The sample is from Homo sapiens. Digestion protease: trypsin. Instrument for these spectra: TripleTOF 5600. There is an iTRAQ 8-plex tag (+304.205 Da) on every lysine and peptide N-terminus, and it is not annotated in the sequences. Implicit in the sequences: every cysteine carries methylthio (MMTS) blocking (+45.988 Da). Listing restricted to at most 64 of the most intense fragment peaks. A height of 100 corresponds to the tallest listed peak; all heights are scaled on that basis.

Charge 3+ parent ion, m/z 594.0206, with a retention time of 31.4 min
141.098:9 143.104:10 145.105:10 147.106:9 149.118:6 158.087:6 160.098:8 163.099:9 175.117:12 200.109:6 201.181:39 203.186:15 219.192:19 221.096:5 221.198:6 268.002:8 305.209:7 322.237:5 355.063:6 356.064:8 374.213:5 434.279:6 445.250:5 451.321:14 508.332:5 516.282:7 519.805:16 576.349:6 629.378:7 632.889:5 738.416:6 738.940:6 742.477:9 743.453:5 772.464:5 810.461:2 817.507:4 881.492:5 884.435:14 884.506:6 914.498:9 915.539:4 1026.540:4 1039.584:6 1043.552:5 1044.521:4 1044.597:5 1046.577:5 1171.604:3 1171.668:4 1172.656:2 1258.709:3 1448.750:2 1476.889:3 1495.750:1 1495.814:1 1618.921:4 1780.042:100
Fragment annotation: y(1) +R at 175.12, y(3) +QA at 374.21, y(4) +A at 445.25, y(5) +A at 516.28, y(6) +I at 629.38, y(9) +GDL at 914.50, y(10) +E at 1043.55, b(4)(2+) at 519.81, b(5)(2+) +L at 576.35, b(6)(2+) +I at 632.89, y(10)-NH3 at 1026.54, parent at 1780.04
Best match: KEGDLIAAQAR
Certainty: firm, 99%
Modified residues: only the fixed ones
Chemical formula: C63[13C]14H134N22[15N]2O23
Calculated monoisotopic mass: 1779.0464 Da
Share of listed intensity explained: 36%
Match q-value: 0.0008
Protein: Prelamin-A/C (LMNA, P02545)
Protein positions: 123-133
Organism: Homo sapiens
Residues whose order the peaks leave open: G3-D4, Q9-A10